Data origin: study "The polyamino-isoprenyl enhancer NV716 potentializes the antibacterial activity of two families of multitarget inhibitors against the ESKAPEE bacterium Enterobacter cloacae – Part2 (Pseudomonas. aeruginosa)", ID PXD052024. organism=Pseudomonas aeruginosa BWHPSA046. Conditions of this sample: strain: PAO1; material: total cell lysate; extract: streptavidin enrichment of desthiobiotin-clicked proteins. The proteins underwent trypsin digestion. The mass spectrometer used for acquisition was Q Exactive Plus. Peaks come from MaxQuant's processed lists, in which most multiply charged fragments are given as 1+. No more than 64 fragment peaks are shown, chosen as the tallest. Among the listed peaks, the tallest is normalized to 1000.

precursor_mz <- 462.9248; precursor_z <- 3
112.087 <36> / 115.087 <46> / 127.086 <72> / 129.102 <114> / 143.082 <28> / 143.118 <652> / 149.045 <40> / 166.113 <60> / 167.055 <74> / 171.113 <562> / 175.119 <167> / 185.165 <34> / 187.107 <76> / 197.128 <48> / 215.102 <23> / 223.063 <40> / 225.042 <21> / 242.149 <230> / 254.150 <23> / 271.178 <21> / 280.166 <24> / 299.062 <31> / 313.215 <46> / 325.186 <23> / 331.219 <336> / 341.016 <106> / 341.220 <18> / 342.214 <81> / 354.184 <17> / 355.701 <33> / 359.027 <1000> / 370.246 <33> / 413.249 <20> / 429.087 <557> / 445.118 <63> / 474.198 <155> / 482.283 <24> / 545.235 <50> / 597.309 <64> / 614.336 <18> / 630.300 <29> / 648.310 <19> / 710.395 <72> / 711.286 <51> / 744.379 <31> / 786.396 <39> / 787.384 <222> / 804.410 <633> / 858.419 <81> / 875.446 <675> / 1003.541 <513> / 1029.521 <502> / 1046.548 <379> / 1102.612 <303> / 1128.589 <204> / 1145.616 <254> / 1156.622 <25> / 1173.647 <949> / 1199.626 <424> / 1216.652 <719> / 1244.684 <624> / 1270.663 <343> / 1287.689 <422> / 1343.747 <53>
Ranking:
1. VAAVK(+43.01)APGFGDRR, strong, 90%
Chemical formula: C60H99N21O17
Theoretical neutral mass: 1385.7528 Da
Precursor error: -0.2 ppm
Explained intensity: 58%
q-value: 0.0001
From protein: Chaperonin GroEL (groEL, P30718)
Explained peaks:
112.087 <36> imm. R-NH3 / 115.087 <46> int AA-CO / 127.086 <72> none / 129.102 <114> none / 143.082 <28> int AA / 143.118 <652> a2 / 149.045 <40> none / 166.113 <60> y2^2+ / 167.055 <74> none / 171.113 <562> b2 / 175.119 <167> y1 / 185.165 <34> none / 187.107 <76> none / 197.128 <48> none / 215.102 <23> none / 223.063 <40> none / 225.042 <21> none / 242.149 <230> b3 / 254.150 <23> none / 271.178 <21> int VK(+43.01) / 280.166 <24> none / 299.062 <31> none / 313.215 <46> none / 325.186 <23> none / 331.219 <336> y2 / 341.016 <106> none / 341.220 <18> b4 / 342.214 <81> int AVK(+43.01) / 354.184 <17> y6^2+ / 355.701 <33> none / 359.027 <1000> none / 370.246 <33> none / 413.249 <20> int AAVK(+43.01) / 429.087 <557> none / 445.118 <63> none / 474.198 <155> int PGFGD / 482.283 <24> none / 545.235 <50> none / 597.309 <64> none / 614.336 <18> none / 630.300 <29> int PGFGDR / 648.310 <19> none / 710.395 <72> none / 711.286 <51> none / 744.379 <31> none / 786.396 <39> y7-H2O / 787.384 <222> y7-NH3 / 804.410 <633> y7 / 858.419 <81> y8-NH3 / 875.446 <675> y8 / 1003.541 <513> none / 1029.521 <502> y9-NH3 / 1046.548 <379> y9 / 1102.612 <303> none / 1128.589 <204> y10-NH3 / 1145.616 <254> y10 / 1156.622 <25> none / 1173.647 <949> none / 1199.626 <424> y11-NH3 / 1216.652 <719> y11 / 1244.684 <624> none / 1270.663 <343> y12-NH3 / 1287.689 <422> y12 / 1343.747 <53> none